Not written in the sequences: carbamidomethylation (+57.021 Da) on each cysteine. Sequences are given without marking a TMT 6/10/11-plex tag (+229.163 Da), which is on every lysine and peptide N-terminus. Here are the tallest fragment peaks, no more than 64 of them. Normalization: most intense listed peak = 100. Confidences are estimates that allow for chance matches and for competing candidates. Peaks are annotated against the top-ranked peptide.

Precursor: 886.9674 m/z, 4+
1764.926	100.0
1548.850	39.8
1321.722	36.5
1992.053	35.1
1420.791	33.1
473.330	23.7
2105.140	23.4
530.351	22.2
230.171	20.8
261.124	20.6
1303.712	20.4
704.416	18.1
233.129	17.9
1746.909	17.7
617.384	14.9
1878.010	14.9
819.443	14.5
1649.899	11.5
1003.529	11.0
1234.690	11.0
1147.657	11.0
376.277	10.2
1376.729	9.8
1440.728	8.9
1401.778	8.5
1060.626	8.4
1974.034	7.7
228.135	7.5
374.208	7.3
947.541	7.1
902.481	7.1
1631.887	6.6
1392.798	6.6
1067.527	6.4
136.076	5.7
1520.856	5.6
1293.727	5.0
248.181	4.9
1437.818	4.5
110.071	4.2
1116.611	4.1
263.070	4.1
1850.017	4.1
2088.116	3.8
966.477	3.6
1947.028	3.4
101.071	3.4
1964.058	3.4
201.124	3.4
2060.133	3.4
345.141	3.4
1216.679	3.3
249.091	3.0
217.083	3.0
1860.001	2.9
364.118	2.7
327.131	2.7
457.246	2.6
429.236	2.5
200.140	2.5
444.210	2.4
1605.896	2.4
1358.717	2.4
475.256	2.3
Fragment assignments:
376.277 → y1
473.330 → y2
530.351 → y3
617.384 → y4
704.416 → y5
819.443 → y6
966.477 → y7
1067.527 → y8
1440.728 → y11
947.541 → b4
1060.626 → b5
1147.657 → b6
1234.690 → b7
1321.722 → b8
1420.791 → b9
1548.850 → b10
1649.899 → b11
1764.926 → b12
1878.010 → b13
1992.053 → b14
2105.140 → b15
902.481 → y7-64
1003.529 → y8-64
1116.611 → y9-64
1376.729 → y11-64
1216.679 → b7-18
1303.712 → b8-18
1631.887 → b11-18
1746.909 → b12-18
1860.001 → b13-18
1974.034 → b14-18
2088.116 → b15-17
1293.727 → a8
1392.798 → a9
1520.856 → a10
1850.017 → a13
1964.058 → a14
200.140 → int VQ-28
201.124 → int LS
217.083 → int TD
228.135 → int VQ
233.129 → int PY-28
249.091 → int TM[+15.9949]
261.124 → int PY
263.070 → int M[+15.9949]D
327.131 → int QTD-18
345.141 → int QTD
364.118 → int TM[+15.9949]D
374.208 → int LPY
444.210 → int VQTD
475.256 → int PYLT
101.071 → Q immonium
136.076 → Y immonium
230.171 → intact tag
Hits:
- AKCELSSSVQTDINLPYLTM[+15.9949]DSSGPK	firm
PTMs: oxidation on M20 | Molecular formula: C144[13C]12H257N34[15N]3O51S2 | Matched intensity: 95% | Backbone bonds with an ion: 20 of 25 | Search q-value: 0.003 | From protein: Stress-70 protein, mitochondrial (HSPA9, P38646) | Residues: 315-340 | Neutral mass: 3543.840 Da

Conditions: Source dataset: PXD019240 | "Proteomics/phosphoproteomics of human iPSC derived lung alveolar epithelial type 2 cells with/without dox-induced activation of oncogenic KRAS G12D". Taxon: Homo sapiens. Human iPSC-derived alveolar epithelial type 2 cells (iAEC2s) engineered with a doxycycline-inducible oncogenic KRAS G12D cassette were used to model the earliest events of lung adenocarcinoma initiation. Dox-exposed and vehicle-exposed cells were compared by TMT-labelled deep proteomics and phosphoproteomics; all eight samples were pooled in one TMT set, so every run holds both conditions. Conditions of this sample: strain: iPSC line with NKX2-1 GFP and SFTPC tdTomato reporters; material: iPSC-derived alveolar epithelial type 2 cells; genotype: doxycycline-inducible KRAS G12D in AAVS1; extract: whole proteome; tmt mix: doxycycline vs vehicle. Protein digestion was performed with trypsin. Which instrument? Q Exactive HF-X. These are deconvoluted peaks, so an ion of higher charge, the precursor included, can appear at its 1+ m/z.